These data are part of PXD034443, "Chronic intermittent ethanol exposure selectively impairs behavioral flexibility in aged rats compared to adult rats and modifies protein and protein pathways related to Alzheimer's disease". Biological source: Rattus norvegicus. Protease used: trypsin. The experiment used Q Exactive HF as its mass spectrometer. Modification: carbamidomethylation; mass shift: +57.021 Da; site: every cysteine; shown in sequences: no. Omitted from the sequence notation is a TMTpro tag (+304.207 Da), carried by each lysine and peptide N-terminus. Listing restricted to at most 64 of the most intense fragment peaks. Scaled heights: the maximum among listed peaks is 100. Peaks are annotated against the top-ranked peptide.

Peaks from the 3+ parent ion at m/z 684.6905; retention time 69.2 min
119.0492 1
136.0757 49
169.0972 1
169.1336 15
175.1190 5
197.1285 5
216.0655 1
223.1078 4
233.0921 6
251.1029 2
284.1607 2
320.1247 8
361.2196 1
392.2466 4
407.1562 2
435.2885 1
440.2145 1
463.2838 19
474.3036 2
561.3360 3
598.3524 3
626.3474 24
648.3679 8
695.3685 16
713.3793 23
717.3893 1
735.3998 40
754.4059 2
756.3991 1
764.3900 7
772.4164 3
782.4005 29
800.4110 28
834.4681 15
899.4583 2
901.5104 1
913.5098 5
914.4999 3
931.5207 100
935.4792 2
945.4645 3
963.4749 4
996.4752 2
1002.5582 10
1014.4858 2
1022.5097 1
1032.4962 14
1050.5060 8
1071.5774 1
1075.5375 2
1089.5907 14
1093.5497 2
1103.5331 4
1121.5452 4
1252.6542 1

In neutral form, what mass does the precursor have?
Subtract 1.00728 from the m/z and multiply the result by 3: 2051.050 Da.

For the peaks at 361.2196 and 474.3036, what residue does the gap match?
It works out to 113.0840, which fits leucine or isoleucine (L/I) (residue mass 113.0841).

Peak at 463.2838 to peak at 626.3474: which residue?
The gap amounts to 163.0636; the matching residue is tyrosine (Y) at residue mass 163.0633.

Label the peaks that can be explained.
imm Y 136.0757 | int AP 169.0972 | int PV-CO 169.1336 | y1 175.1190 | int PV 197.1285 | int YS-CO 223.1078 | int YS-H2O 233.0921 | int YS 251.1029 | int PVS 284.1607 | y3 361.2196 | b1 392.2466 | a2 435.2885 | b2 463.2838 | y4 474.3036 | y5 561.3360 | a3 598.3524 | b3 626.3474 | y6 648.3679 | b4-H2O 695.3685 | b4 713.3793 | y7-H2O 717.3893 | y7 735.3998 | a5 772.4164 | b5-H2O 782.4005 | b5 800.4110 | y8 834.4681 | y9-H2O 913.5098 | y9-NH3 914.4999 | y9 931.5207 | a6 935.4792 | b6-H2O 945.4645 | b6 963.4749 | y10 1002.5582 | a7 1022.5097 | b7-H2O 1032.4962 | b7 1050.5060 | y11-H2O 1071.5774 | y11 1089.5907 | a8 1093.5497 | b8-H2O 1103.5331 | b8 1121.5452 | y12 1252.6542

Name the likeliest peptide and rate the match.
SAYSSYSAPVSSSLSVR 99%

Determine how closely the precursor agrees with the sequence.
A theoretical m/z of 684.6905 puts the error at 0.0 ppm.